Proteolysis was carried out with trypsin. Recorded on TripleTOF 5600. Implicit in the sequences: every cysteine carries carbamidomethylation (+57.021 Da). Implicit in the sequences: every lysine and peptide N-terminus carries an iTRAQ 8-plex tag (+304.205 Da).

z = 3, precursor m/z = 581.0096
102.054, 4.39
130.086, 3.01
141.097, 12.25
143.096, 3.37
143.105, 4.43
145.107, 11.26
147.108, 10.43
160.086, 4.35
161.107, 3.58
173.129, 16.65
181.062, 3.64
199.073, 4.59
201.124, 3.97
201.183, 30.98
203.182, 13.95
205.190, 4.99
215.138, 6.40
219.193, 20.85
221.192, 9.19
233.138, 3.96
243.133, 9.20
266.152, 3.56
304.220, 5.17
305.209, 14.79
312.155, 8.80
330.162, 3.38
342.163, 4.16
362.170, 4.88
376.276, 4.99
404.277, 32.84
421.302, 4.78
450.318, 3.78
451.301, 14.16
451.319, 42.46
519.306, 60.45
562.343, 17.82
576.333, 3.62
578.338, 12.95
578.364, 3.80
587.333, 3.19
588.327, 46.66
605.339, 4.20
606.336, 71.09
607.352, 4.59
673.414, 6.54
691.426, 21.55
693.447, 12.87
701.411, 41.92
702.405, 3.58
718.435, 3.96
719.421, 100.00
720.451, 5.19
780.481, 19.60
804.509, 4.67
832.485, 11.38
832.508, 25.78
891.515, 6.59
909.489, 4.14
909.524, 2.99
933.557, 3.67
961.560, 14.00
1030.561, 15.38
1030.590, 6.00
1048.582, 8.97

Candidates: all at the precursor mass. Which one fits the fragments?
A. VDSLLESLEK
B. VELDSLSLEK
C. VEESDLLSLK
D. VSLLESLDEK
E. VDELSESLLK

A
Count the b and y ions that match: 11 for A, 6 for B, 2 for C, 3 for D and 3 for E.

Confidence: 99%
Explained peaks:
m/z 451.319: y1
m/z 693.447: y3
m/z 780.481: y4
m/z 909.524: y5
m/z 404.277: b1
m/z 519.306: b2
m/z 606.336: b3
m/z 719.421: b4
m/z 832.508: b5
m/z 961.560: b6
m/z 1048.582: b7
m/z 562.343: y2-H2O
m/z 891.515: y5-H2O
m/z 588.327: b3-H2O
m/z 701.411: b4-H2O
m/z 1030.561: b7-H2O
m/z 578.338: a3
m/z 691.426: a4
m/z 804.509: a5
m/z 933.557: a6
m/z 173.129: internal-SL-CO
m/z 201.124: internal-SL
m/z 215.138: internal-LE-CO
m/z 243.133: internal-LE
m/z 102.054: imm(E)